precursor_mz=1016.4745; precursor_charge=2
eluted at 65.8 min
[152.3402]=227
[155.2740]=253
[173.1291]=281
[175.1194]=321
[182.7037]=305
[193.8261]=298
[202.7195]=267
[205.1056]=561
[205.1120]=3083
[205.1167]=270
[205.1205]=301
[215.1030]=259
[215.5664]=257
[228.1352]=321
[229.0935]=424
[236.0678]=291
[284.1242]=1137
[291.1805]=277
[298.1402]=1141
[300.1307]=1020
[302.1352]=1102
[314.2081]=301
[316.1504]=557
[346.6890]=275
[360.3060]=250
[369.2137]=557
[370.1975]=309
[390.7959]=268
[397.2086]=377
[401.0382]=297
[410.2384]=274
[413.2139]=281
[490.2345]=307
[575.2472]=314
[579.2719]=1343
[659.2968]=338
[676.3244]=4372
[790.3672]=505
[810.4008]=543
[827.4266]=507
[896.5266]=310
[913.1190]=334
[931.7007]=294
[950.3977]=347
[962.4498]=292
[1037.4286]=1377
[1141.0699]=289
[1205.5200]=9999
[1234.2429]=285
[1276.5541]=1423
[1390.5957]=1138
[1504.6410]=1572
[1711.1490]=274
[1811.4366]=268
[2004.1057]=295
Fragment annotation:
  175.1194 y1 +R
  579.2719 y4 +PC[Carbamidomethyl]F
  676.3244 y5 +P
  790.3672 y6 +N
  950.3977 y7 +C[Carbamidomethyl]
  1037.4286 y8 +S
  1205.5200 y10 +PA
  1276.5541 y11 +A
  1390.5957 y12 +N
  1504.6410 y13 +N
  215.1030 b2 +VD
  302.1352 b3 +S
  827.4266 b8
  659.2968 y5-17
  284.1242 b3-18
  397.2086 b4-18
  810.4008 b8-17
  228.1352 int. LN
  229.0935 int. NN
  298.1402 int. DSL-18
  300.1307 int. NNA
  314.2081 int. SLL
  316.1504 int. DSL
  413.2139 int. LNNA
Top hit: VDSLLNNAPASC[Carbamidomethyl]NPPC[Carbamidomethyl]FR [99%]
Mods: carbamidomethylation on C12 and carbamidomethylation on C16
Calculated monoisotopic mass: 2030.9302 Da
Intensity explained: 72%
Bonds covered: 12 of 17
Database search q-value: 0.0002
Neutral mass: 2030.934 Da

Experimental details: The digesting enzyme was trypsin. What were the spectra measured on? Q Exactive.